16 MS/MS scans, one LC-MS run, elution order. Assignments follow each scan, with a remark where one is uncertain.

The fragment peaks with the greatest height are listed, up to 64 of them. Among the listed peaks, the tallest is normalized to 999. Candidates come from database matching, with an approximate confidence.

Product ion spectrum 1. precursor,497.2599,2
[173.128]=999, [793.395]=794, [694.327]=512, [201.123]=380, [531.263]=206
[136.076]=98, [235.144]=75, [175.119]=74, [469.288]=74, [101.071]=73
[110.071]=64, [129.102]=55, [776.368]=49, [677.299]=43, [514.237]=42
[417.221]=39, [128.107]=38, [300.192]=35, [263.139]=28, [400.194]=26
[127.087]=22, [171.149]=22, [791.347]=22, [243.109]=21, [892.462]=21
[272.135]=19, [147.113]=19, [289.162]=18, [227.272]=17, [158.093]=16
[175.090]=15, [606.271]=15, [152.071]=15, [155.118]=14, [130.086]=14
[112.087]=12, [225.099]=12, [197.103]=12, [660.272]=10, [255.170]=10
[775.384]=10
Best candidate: TVVYNQNR [high]
Molecular formula: C42H68N14O14
Intensity explained: 89%
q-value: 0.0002
Precursor neutral mass: 992.505 Da
Assigned peaks: 101.071 (imm. Q) | 112.087 (imm. R-NH3) | 136.076 (imm. Y) | 158.093 (y1-NH3) | 173.128 (a2) | 175.119 (y1) | 201.123 (b2) | 235.144 (int VY-CO) | 243.109 (int NQ) | 263.139 (int VY) | 272.135 (y2-NH3) | 289.162 (y2) | 300.192 (b3) | 400.194 (y3-NH3) | 417.221 (y3) | 514.237 (y4-NH3) | 531.263 (y4) | 677.299 (y5-NH3) | 694.327 (y5) | 776.368 (y6-NH3) | 793.395 (y6) | 892.462 (y7)

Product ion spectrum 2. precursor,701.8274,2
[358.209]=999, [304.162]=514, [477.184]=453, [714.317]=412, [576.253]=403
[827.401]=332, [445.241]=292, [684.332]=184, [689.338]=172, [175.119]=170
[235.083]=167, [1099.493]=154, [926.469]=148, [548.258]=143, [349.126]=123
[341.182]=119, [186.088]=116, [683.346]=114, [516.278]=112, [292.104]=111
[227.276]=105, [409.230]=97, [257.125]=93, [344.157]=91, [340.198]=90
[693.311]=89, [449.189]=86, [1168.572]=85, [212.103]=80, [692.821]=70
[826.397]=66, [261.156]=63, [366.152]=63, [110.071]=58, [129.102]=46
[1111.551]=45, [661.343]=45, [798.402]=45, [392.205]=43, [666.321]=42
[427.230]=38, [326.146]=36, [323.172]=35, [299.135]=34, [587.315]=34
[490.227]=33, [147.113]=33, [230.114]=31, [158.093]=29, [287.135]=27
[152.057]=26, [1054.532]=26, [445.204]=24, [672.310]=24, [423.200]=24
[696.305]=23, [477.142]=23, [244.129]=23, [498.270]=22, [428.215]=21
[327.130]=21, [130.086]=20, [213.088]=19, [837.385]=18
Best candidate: HN[Ammonia-loss]GGQVIHSADER [medium]
Precursor neutral mass: 1401.640 Da
Assigned peaks: 110.071 (imm. H) | 158.093 (y1-NH3) | 175.119 (y1) | 186.088 (int GQ) | 235.083 (b2) | 287.135 (y2-NH3) | 292.104 (b3) | 304.162 (y2) | 349.126 (b4) | 449.189 (a5) | 477.184 (b5) | 490.227 (y4) | 548.258 (a6) | 576.253 (b6) | 661.343 (a7) | 672.310 (b7-NH3) | 689.338 (b7) | 692.821 (parent-H2O²⁺) | 693.311 (parent-NH3²⁺) | 696.305 (y6-H2O) | 714.317 (y6) | 798.402 (a8) | 826.397 (b8) | 827.401 (y7) | 926.469 (y8) | 1054.532 (y9) | 1099.493 (b11) | 1111.551 (y10) | 1168.572 (y11)

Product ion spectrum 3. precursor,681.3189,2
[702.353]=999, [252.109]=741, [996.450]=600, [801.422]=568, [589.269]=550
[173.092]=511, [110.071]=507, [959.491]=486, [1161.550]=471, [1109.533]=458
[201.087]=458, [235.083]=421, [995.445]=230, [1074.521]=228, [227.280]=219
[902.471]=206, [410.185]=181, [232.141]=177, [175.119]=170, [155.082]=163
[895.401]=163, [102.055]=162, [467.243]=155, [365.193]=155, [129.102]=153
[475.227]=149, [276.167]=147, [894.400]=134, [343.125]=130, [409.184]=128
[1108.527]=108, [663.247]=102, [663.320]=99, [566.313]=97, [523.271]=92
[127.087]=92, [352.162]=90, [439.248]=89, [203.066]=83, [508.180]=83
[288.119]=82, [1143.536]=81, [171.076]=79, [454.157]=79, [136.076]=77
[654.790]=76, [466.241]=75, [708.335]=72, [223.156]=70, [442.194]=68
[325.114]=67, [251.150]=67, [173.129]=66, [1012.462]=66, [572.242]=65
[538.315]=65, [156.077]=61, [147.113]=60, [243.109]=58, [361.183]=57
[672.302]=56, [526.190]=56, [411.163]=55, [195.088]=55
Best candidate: AESDGTVINNEGR [high]
Molecular formula: C53H88N18O24
Intensity explained: 44%
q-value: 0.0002
Precursor neutral mass: 1360.623 Da
Assigned peaks: 102.055 (imm. E) | 173.092 (a2) | 175.119 (y1) | 201.087 (b2) | 203.066 (int SD) | 232.141 (y2) | 288.119 (b3) | 361.183 (y3) | 475.227 (y4) | 572.242 (y5-NH3) | 589.269 (y5) | 702.353 (y6) | 801.422 (y7) | 902.471 (y8) | 959.491 (y9) | 1074.521 (y10) | 1143.536 (y11-H2O) | 1161.550 (y11)

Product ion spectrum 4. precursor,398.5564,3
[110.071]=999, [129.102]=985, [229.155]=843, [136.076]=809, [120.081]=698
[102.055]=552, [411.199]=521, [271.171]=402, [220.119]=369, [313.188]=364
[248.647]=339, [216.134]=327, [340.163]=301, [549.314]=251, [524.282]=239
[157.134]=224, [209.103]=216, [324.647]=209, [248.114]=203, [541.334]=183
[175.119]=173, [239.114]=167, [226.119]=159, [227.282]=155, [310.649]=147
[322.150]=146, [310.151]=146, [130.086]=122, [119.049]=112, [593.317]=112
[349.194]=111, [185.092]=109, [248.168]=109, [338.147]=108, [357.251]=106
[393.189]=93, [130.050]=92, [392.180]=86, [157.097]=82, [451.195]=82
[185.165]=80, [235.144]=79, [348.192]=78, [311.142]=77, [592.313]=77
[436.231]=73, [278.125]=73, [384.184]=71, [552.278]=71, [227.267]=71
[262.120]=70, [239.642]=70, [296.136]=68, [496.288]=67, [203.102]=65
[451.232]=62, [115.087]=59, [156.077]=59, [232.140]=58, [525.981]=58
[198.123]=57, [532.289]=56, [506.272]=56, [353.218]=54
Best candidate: TTHALEPSKPL [high]
Molecular formula: C53H88N14O17
Intensity explained: 40%
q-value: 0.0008
Precursor neutral mass: 1192.647 Da
Assigned peaks: 102.055 (imm. E) | 110.071 (imm. H) | 185.092 (b2-H2O) | 203.102 (b2) | 229.155 (y2) | 271.171 (y5²⁺) | 310.151 (int THA) | 313.188 (int PSK) | 322.150 (b3-H2O) | 340.163 (b3) | 357.251 (y3) | 393.189 (b4-H2O) | 411.199 (b4) | 451.232 (int HALE) | 496.288 (y9²⁺) | 506.272 (b5-H2O) | 524.282 (b5) | 541.334 (y5)

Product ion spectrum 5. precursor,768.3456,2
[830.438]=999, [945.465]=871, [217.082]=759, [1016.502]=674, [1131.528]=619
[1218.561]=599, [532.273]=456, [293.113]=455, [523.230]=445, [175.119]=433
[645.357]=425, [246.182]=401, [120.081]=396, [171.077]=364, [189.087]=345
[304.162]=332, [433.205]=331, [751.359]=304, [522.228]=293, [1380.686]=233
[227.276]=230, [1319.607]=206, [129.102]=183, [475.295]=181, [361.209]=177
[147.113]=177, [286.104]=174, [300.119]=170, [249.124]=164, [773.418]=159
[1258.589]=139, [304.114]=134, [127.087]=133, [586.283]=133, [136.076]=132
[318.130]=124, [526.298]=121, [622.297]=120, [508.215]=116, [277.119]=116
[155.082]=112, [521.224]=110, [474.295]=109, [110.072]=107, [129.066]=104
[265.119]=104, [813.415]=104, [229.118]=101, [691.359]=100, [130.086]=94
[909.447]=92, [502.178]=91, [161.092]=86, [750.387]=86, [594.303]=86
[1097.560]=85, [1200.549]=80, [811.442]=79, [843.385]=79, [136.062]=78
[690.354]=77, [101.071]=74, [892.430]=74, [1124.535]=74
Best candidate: TDTSDADGQIVEER [high]
Molecular formula: C60H98N18O29
Intensity explained: 55%
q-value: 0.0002
Precursor neutral mass: 1534.677 Da
Assigned peaks: 101.071 (imm. Q) | 175.119 (y1) | 189.087 (a2) | 217.082 (b2) | 229.118 (int VE) | 286.104 (int DTS-H2O) | 300.119 (b3-H2O) | 304.114 (int DTS) | 304.162 (y2) | 318.130 (b3) | 433.205 (y3) | 502.178 (b5-H2O) | 532.273 (y4) | 645.357 (y5) | 773.418 (y6) | 813.415 (y7-NH3) | 830.438 (y7) | 945.465 (y8) | 1016.502 (y9) | 1131.528 (y10) | 1200.549 (y11-H2O) | 1218.561 (y11) | 1319.607 (y12)

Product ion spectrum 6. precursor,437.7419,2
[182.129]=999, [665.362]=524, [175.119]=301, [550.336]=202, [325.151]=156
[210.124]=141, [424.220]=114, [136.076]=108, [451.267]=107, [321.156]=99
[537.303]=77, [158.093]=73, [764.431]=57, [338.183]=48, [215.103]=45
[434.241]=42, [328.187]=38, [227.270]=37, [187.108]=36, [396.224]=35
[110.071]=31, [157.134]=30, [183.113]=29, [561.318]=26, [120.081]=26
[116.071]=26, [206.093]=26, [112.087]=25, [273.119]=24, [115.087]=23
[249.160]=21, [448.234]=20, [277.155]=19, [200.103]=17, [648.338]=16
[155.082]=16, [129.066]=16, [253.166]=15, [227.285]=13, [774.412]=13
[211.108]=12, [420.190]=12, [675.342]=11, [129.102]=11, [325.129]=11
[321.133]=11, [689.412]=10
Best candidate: no peptide assigned
Precursor neutral mass: 873.469 Da

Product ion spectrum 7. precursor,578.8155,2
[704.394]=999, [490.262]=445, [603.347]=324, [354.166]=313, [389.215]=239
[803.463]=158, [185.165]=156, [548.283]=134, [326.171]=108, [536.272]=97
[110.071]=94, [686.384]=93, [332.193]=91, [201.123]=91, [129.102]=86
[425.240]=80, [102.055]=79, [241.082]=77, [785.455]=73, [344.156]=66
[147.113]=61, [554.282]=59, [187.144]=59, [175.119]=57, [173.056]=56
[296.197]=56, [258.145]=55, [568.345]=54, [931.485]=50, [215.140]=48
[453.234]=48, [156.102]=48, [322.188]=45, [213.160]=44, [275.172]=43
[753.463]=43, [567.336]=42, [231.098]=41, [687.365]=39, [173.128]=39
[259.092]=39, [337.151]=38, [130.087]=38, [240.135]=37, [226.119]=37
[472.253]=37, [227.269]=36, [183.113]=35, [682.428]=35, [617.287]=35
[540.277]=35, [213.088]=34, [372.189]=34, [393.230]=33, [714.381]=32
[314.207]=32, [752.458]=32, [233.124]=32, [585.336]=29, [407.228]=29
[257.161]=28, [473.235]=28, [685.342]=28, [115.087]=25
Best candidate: EE[Dehydrated]LVTLTGGQK [low]; alternatively E[Dehydrated]ELVTLTGGQK [low]
Too few site-determining ions to place the modification firmly.
Precursor neutral mass: 1155.616 Da
Assigned peaks (top candidate): 102.055 (a1) | 129.102 (y1-H2O) | 130.087 (y1-NH3) | 147.113 (y1) | 173.128 (int VT-CO) | 183.113 (int VT-H2O) | 185.165 (int LV-CO) | 187.144 (int TL-CO) | 201.123 (int VT) | 213.088 (a2) | 213.160 (int LV) | 215.140 (int TL) | 241.082 (b2) | 257.161 (y2-H2O) | 258.145 (y2-NH3) | 275.172 (y2) | 296.197 (int LVT-H2O) | 314.207 (int LVT) | 326.171 (a3) | 332.193 (y3) | 344.156 (int TGGQ) | 354.166 (b3) | 372.189 (y4-NH3) | 389.215 (y4) | 393.230 (y8-H2O²⁺) | 425.240 (a4) | 453.234 (b4) | 472.253 (y5-H2O) | 473.235 (y5-NH3) | 490.262 (y5) | 536.272 (b5-H2O) | 554.282 (b5) | 585.336 (y6-H2O) | 603.347 (y6) | 686.384 (y7-H2O) | 687.365 (y7-NH3) | 704.394 (y7) | 785.455 (y8-H2O) | 803.463 (y8)

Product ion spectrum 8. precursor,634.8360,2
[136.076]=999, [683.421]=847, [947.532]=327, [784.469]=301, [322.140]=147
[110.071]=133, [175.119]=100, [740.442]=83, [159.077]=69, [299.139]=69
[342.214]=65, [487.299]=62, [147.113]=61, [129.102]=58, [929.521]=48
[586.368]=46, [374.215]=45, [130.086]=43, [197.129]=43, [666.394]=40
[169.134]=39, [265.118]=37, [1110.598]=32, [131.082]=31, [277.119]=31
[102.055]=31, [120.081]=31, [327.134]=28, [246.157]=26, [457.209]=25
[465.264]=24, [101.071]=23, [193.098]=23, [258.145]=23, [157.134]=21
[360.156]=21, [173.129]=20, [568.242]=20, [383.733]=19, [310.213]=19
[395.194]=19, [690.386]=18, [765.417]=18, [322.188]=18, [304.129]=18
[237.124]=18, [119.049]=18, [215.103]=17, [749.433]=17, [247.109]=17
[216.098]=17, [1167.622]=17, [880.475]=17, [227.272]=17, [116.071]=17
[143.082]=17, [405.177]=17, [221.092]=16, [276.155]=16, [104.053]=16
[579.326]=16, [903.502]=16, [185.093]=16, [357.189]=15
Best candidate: TGYYTPVIQAR [high]
Molecular formula: C58H89N15O17
Intensity explained: 80%
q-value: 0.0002
Precursor neutral mass: 1267.657 Da
Assigned peaks: 101.071 (imm. Q) | 131.082 (a2) | 136.076 (imm. Y) | 159.077 (b2) | 169.134 (int PV-CO) | 175.119 (y1) | 193.098 (int GY-CO) | 197.129 (int PV) | 221.092 (int GY) | 237.124 (int YT-CO) | 246.157 (y2) | 247.109 (int YT-H2O) | 265.118 (int YT) | 299.139 (int YY-CO) | 304.129 (b3-H2O) | 310.213 (int PVI) | 322.140 (b3) | 327.134 (int YY) | 342.214 (y6²⁺) | 357.189 (y3-NH3) | 374.215 (y3) | 383.733 (y7-H2O²⁺) | 465.264 (y8-H2O²⁺) | 487.299 (y4) | 568.242 (b5-H2O) | 586.368 (y5) | 666.394 (y6-NH3) | 683.421 (y6) | 784.469 (y7) | 929.521 (y8-H2O) | 947.532 (y8) | 1110.598 (y9) | 1167.622 (y10)

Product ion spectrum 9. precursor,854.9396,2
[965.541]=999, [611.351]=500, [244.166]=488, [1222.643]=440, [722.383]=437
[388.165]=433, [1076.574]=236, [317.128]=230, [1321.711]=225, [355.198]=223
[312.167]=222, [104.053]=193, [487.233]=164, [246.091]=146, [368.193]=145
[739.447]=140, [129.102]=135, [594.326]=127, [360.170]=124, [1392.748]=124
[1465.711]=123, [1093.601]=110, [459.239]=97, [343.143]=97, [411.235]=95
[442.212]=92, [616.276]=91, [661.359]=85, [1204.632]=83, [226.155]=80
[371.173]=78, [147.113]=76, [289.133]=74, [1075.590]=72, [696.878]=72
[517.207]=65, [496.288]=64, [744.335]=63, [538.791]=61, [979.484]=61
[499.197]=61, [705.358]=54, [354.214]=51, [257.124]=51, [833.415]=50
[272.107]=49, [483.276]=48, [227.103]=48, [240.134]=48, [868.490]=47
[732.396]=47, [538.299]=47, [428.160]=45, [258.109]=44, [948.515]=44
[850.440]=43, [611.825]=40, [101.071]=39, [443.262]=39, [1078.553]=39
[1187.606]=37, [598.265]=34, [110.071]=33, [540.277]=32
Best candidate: GGMAAVEQPEKPAAQPK [high]
Molecular formula: C73H121N21O24S
Intensity explained: 80%
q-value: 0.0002
Precursor neutral mass: 1707.865 Da
Assigned peaks: 101.071 (imm. Q) | 104.053 (imm. M) | 129.102 (y1-H2O) | 147.113 (y1) | 226.155 (y2-H2O) | 227.103 (int PE) | 240.134 (int PAA) | 244.166 (y2) | 246.091 (b3) | 258.109 (int EQ) | 289.133 (a4) | 317.128 (b4) | 354.214 (y3-H2O) | 355.198 (y3-NH3) | 360.170 (a5) | 368.193 (int PAAQ) | 388.165 (b5) | 443.262 (y4) | 459.239 (a6) | 483.276 (y9²⁺) | 487.233 (b6) | 538.299 (y10-H2O²⁺) | 538.791 (y10-NH3²⁺) | 594.326 (y6-NH3) | 598.265 (b7-H2O) | 611.351 (y6) | 611.825 (y11²⁺) | 616.276 (b7) | 661.359 (y12²⁺) | 696.878 (y13²⁺) | 732.396 (y14²⁺) | 739.447 (y7) | 744.335 (b8) | 868.490 (y8) | 948.515 (y9-NH3) | 965.541 (y9) | 1075.590 (y10-H2O) | 1076.574 (y10-NH3) | 1093.601 (y10) | 1204.632 (y11-H2O) | 1222.643 (y11) | 1321.711 (y12) | 1392.748 (y13) | 1465.711 (b15)

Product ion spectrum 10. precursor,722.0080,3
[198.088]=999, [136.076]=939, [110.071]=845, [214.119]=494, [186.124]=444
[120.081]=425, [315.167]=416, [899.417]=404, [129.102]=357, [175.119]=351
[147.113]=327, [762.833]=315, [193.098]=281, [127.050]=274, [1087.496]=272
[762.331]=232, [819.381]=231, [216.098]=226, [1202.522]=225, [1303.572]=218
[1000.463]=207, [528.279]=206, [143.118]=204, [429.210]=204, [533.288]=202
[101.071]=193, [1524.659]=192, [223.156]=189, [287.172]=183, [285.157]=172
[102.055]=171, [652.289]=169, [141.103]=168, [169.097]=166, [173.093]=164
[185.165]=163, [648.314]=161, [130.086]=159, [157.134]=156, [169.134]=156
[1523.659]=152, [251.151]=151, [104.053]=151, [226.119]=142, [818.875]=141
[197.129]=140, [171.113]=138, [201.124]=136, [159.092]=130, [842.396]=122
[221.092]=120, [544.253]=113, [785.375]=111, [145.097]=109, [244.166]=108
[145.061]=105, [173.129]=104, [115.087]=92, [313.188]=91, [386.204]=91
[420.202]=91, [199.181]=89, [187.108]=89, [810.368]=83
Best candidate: [Carbamyl]-TAVNVIGYTDSTGGHDLNMR [fairly high]
Molecular formula: C89H142N28O33S
Intensity explained: 70%
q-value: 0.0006
Precursor neutral mass: 2163.002 Da
Assigned peaks: 104.053 (imm. M) | 110.071 (imm. H) | 136.076 (imm. Y) | 143.118 (int AV-CO) | 145.061 (b1) | 171.113 (int AV) | 175.119 (y1) | 186.124 (int VN-CO) | 193.098 (int GY-CO) | 198.088 (b2-H2O) | 214.119 (int VN) | 216.098 (b2) | 221.092 (int GY) | 285.157 (int AVN) | 287.172 (a3) | 313.188 (int VNV) | 315.167 (b3) | 420.202 (y3) | 429.210 (b4) | 528.279 (b5) | 533.288 (y4) | 544.253 (y10²⁺) | 648.314 (y5) | 652.289 (y12²⁺) | 762.331 (y14²⁺) | 762.833 (y14²⁺ M+1) | 785.375 (y6) | 810.368 (y15-NH3²⁺) | 818.875 (y15²⁺) | 819.381 (y15²⁺ M+1) | 842.396 (y7) | 899.417 (y8) | 1000.463 (y9) | 1087.496 (y10) | 1202.522 (y11) | 1303.572 (y12) | 1523.659 (y14) | 1524.659 (y14 M+1)

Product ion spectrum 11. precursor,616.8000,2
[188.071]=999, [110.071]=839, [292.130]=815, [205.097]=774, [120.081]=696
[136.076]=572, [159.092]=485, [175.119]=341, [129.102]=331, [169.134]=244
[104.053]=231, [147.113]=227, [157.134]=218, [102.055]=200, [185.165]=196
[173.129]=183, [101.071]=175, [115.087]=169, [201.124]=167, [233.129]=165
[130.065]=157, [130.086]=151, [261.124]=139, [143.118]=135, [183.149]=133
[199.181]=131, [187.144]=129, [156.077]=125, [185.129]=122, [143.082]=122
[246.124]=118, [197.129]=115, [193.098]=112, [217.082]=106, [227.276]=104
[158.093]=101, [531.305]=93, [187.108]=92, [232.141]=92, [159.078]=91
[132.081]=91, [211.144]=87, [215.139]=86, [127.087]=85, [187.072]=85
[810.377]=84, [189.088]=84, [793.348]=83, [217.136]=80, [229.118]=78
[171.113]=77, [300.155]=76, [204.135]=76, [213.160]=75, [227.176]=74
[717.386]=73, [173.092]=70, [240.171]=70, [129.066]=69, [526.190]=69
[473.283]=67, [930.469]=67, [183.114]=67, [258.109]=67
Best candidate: AADNGNLTAISW [medium]
Precursor neutral mass: 1231.585 Da
Assigned peaks: 115.087 (a2) | 143.082 (b2) | 159.092 (imm. W) | 205.097 (y1) | 258.109 (b3) | 292.130 (y2) | 526.190 (b6-NH3) | 810.377 (b9-H2O)

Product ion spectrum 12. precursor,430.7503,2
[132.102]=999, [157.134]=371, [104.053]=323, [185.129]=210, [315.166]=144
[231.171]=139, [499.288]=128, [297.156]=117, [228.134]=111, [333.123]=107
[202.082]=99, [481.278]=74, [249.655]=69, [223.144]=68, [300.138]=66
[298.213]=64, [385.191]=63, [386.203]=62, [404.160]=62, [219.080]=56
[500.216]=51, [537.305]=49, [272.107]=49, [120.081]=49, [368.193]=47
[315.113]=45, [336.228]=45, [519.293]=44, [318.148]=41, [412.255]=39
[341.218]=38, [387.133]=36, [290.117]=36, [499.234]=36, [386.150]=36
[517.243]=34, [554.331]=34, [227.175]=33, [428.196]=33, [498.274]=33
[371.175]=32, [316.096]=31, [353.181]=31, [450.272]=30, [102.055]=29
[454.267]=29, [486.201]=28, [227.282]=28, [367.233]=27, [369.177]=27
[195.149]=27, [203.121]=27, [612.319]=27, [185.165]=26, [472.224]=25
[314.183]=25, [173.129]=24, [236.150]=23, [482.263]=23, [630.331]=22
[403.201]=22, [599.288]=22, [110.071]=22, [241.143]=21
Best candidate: ALLNSMVI [high]
Molecular formula: C38H69N9O11S
Intensity explained: 69%
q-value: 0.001
Precursor neutral mass: 859.486 Da
Assigned peaks: 104.053 (imm. M) | 132.102 (y1) | 157.134 (a2) | 185.129 (b2) | 202.082 (int NS) | 219.080 (int SM) | 227.175 (int LL) | 228.134 (int LN) | 231.171 (y2) | 297.156 (int LNS-H2O) | 298.213 (b3) | 300.138 (int SMV-H2O) | 315.113 (int NSM-H2O) | 315.166 (int LNS) | 318.148 (int SMV) | 333.123 (int NSM) | 341.218 (int LLN) | 412.255 (b4) | 481.278 (b5-H2O) | 482.263 (b5-NH3) | 499.288 (b5) | 612.319 (b6-H2O) | 630.331 (b6)

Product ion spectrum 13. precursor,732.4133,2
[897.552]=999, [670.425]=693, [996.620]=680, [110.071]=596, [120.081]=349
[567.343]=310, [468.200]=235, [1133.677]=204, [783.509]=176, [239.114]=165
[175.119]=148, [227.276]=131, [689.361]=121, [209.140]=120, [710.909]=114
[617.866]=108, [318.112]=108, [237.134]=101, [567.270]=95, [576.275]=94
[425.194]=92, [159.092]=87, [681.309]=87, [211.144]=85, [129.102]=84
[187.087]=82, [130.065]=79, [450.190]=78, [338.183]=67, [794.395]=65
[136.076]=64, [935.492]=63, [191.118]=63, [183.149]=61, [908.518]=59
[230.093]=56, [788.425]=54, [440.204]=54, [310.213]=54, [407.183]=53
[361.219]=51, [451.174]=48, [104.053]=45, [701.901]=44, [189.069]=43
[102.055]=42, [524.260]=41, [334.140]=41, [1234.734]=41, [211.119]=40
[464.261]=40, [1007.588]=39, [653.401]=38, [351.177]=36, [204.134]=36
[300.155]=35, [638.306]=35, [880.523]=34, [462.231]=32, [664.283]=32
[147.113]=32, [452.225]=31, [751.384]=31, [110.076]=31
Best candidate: [Carbamyl]-WTHVNIPLVVSR [fairly high]
Molecular formula: C67H106N20O17
Intensity explained: 72%
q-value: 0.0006
Precursor neutral mass: 1462.812 Da
Assigned peaks: 110.071 (imm. H) | 159.092 (imm. W) | 175.119 (y1) | 183.149 (int IP-CO) | 209.140 (int HV-CO) | 211.119 (int TH-CO) | 211.144 (int IP) | 230.093 (b1) | 237.134 (int HV) | 239.114 (int TH) | 310.213 (int PLV) | 338.183 (int THV) | 351.177 (int HVN) | 361.219 (y3) | 440.204 (a3) | 450.190 (b3-H2O) | 452.225 (int THVN) | 464.261 (int HVNI) | 468.200 (b3) | 567.270 (b4) | 567.343 (y10²⁺) | 617.866 (y11²⁺) | 653.401 (y6-NH3) | 664.283 (b5-NH3) | 670.425 (y6) | 681.309 (b5) | 783.509 (y7) | 794.395 (b6) | 880.523 (y8-NH3) | 897.552 (y8) | 996.620 (y9) | 1133.677 (y10) | 1234.734 (y11)

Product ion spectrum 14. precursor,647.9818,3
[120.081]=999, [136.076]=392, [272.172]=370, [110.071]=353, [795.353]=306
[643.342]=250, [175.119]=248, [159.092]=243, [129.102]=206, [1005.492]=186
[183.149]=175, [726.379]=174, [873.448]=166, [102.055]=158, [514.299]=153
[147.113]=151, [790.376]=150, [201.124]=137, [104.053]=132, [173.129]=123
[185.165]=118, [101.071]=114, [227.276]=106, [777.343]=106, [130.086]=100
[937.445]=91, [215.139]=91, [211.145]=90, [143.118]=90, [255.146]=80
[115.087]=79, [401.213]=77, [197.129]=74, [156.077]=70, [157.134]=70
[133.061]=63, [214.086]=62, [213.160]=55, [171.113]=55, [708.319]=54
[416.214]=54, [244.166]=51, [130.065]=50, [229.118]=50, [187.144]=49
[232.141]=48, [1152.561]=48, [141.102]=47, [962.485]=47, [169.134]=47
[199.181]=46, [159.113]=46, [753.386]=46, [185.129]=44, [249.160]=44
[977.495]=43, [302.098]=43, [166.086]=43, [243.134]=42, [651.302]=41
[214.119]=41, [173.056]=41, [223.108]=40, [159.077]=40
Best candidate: [Carbamyl]-GIWNHGSPLFM[Oxidation]EIEPR [medium]
Precursor neutral mass: 1940.924 Da
Assigned peaks: 102.055 (imm. E) | 104.053 (imm. M) | 110.071 (imm. H) | 120.081 (imm. F) | 159.092 (imm. W) | 175.119 (y1) | 183.149 (int PL-CO) | 211.145 (int PL) | 214.119 (b2) | 215.139 (int EI-CO) | 243.134 (int EI) | 255.146 (y2-NH3) | 272.172 (y2) | 401.213 (y3) | 514.299 (y4) | 643.342 (y5) | 651.302 (b5) | 708.319 (b6) | 726.379 (y6-CH4SO) | 777.343 (b7-H2O) | 790.376 (y6) | 795.353 (b7) | 873.448 (y7-CH4SO) | 937.445 (y7) | 977.495 (a9) | 1005.492 (b9) | 1152.561 (b10)

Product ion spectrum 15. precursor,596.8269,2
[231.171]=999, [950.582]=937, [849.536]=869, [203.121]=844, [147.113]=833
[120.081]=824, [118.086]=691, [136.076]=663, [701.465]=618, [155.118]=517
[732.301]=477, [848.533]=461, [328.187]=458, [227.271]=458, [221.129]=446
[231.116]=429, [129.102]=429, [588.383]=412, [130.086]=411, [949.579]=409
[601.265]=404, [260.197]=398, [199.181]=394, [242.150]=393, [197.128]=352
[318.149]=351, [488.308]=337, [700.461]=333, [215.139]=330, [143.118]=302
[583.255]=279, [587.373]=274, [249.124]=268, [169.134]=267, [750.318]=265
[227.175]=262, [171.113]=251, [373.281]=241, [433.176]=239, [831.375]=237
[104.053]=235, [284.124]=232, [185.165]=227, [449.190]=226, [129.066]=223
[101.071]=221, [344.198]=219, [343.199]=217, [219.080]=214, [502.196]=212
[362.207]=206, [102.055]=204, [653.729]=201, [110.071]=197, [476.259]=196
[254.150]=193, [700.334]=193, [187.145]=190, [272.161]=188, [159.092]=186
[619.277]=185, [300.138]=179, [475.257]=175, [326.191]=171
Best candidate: VMSMVDSVLLV [fairly high]
Molecular formula: C52H93N11O16S2
Intensity explained: 22%
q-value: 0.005
Precursor neutral mass: 1191.639 Da
Assigned peaks: 104.053 (imm. M) | 118.086 (y1) | 203.121 (a2) | 231.116 (b2) | 231.171 (y2) | 300.138 (b3-H2O) | 318.149 (b3) | 433.176 (int SMVD) | 449.190 (b4) | 732.301 (b7-H2O) | 750.318 (b7) | 831.375 (b8-H2O)

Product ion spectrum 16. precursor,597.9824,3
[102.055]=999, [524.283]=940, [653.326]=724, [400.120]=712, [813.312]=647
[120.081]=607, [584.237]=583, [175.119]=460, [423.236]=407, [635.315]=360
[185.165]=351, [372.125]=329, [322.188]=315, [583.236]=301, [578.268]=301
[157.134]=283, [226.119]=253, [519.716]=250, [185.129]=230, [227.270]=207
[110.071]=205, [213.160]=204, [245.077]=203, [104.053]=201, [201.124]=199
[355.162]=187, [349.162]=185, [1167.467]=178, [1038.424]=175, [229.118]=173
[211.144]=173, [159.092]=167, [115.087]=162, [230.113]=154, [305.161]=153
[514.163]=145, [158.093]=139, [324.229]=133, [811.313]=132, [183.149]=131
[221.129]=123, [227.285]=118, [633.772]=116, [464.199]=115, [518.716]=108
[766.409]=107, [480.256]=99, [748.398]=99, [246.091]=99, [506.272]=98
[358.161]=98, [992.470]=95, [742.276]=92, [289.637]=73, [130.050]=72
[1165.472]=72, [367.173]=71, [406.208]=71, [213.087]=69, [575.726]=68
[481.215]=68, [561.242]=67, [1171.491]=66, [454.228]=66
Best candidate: ALLPLLWEMFPNHPN [fairly high]
Molecular formula: C86H126N20O20S
Intensity explained: 25%
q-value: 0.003
Precursor neutral mass: 1790.925 Da
Assigned peaks: 102.055 (imm. E) | 104.053 (imm. M) | 110.071 (imm. H) | 120.081 (imm. F) | 157.134 (a2) | 159.092 (imm. W) | 185.129 (b2) | 213.087 (y2-NH3) | 230.113 (y2) | 289.637 (y5²⁺) | 349.162 (y3-H2O) | 367.173 (y3) | 481.215 (y4) | 561.242 (y5-NH3) | 578.268 (y5) | 1171.491 (y9)

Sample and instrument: Proteolytic enzyme: trypsin. The fragments were produced by HCD.